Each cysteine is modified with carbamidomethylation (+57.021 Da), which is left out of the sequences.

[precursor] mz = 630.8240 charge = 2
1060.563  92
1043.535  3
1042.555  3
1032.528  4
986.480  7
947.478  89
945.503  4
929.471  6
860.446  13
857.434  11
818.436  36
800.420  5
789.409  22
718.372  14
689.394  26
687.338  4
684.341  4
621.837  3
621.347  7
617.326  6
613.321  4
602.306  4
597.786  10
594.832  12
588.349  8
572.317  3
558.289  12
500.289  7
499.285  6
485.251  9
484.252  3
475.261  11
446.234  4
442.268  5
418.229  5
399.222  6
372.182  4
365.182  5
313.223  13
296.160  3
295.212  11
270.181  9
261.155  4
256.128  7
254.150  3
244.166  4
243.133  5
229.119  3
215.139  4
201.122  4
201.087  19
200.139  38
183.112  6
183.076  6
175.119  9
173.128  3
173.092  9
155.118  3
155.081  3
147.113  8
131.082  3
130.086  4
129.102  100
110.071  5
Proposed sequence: EALSAATAQAAEK
Probability correct: 0.99
Error: -1.8 ppm
Matched intensity: 53%
Backbone bonds with an ion: 8 of 12
Protein: Intermembrane lipid transfer protein VPS13C (Vps13c, Q8BX70)
Observed mass: 1259.633 Da
Residues whose order the peaks leave open: E1-A2, A8-Q9, A10-E12
Fragment annotation:
1060.563  92 "y11"
1043.535  3 "y11-NH3"
1042.555  3 "y11-H2O"
1032.528  4 "n/a"
986.480  7 "n/a"
947.478  89 "y10"
945.503  4 "n/a"
929.471  6 "y10-H2O"
860.446  13 "y9"
857.434  11 "n/a"
818.436  36 "n/a"
800.420  5 "n/a"
789.409  22 "y8"
718.372  14 "y7"
689.394  26 "n/a"
687.338  4 "n/a"
684.341  4 "n/a"
621.837  3 "n/a"
621.347  7 "n/a"
617.326  6 "y6"
613.321  4 "n/a"
602.306  4 "n/a"
597.786  10 "n/a"
594.832  12 "n/a"
588.349  8 "n/a"
572.317  3 "n/a"
558.289  12 "n/a"
500.289  7 "n/a"
499.285  6 "n/a"
485.251  9 "n/a"
484.252  3 "n/a"
475.261  11 "n/a"
446.234  4 "n/a"
442.268  5 "n/a"
418.229  5 "y4"
399.222  6 "n/a"
372.182  4 "n/a"
365.182  5 "n/a"
313.223  13 "n/a"
296.160  3 "b3-H2O"
295.212  11 "n/a"
270.181  9 "n/a"
261.155  4 "n/a"
256.128  7 "n/a"
254.150  3 "n/a"
244.166  4 "n/a"
243.133  5 "n/a"
229.119  3 "n/a"
215.139  4 "n/a"
201.122  4 "n/a"
201.087  19 "b2"
200.139  38 "n/a"
183.112  6 "n/a"
183.076  6 "b2-H2O"
175.119  9 "n/a"
173.128  3 "n/a"
173.092  9 "a2"
155.118  3 "n/a"
155.081  3 "n/a"
147.113  8 "y1"
131.082  3 "n/a"
130.086  4 "y1-NH3"
129.102  100 "y1-H2O"
110.071  5 "n/a"

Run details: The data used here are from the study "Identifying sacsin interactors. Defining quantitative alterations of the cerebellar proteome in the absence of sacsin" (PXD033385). Species listed for the study: Homo sapiens and Mus musculus. The sample: strain: C57BL/6; material: cerebellum; genotype: wild type; extract: whole tissue lysate (8 M urea); method: Orbitrap Exploris 480. Protease: trypsin. MS/MS fragmentation: HCD.